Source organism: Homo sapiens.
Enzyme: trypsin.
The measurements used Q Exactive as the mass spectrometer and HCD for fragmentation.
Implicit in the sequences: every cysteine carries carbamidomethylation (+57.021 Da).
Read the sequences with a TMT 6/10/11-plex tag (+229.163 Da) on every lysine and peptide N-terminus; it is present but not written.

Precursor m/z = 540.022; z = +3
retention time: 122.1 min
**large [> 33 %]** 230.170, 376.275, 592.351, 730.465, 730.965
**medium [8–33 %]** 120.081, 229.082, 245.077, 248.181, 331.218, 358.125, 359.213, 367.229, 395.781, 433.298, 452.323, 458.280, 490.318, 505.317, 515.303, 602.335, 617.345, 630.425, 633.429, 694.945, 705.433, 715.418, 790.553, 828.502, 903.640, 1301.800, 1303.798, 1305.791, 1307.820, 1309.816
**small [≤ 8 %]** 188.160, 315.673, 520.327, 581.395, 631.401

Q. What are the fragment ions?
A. whole tag 230.170; y1 376.275; b1 359.213; b4 602.335; y3 790.553; y8^2 630.425; a1 331.218; b5 715.418; b2 458.280; y3^2 395.781; b6 828.502; y4^2 452.323; b3 515.303; y4 903.640

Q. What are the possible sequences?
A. EVGSIIGKK, very strong